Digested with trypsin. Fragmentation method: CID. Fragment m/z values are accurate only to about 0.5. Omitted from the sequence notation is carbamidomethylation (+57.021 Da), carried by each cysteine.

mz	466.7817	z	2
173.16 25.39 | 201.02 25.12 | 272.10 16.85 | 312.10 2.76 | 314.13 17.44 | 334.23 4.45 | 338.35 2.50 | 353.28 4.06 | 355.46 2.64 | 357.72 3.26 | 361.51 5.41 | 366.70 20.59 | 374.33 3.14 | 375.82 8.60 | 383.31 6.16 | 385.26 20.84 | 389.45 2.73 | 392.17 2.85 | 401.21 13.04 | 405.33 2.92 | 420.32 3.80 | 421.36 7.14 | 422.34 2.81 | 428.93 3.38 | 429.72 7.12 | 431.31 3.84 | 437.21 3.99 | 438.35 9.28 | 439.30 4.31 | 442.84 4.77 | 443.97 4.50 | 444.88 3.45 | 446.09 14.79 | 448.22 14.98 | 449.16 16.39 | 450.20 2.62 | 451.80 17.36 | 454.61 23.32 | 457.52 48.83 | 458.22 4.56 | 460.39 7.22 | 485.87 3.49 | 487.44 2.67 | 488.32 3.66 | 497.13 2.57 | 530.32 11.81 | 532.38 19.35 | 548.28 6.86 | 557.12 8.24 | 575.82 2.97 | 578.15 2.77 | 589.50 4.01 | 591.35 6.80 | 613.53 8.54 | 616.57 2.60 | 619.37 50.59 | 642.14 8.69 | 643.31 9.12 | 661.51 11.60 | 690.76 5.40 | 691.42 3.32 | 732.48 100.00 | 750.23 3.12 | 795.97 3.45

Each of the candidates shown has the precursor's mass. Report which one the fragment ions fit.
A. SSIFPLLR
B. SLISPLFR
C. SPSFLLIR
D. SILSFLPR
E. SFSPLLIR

D, SILSFLPR. Per candidate, the matched b and y ions number 2 for A, 7 for B, 5 for C, 11 for D and 2 for E.

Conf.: near certain
Labelled peaks:
- 173.16: a2
- 201.02: b2
- 272.10: y2
- 314.13: b3
- 366.70: y6^2+
- 383.31: b4-H2O
- 385.26: y3
- 401.21: b4
- 457.52: precursor-H2O^2+
- 530.32: b5-H2O
- 532.38: y4
- 548.28: b5
- 619.37: y5
- 643.31: b6-H2O
- 661.51: b6
- 732.48: y6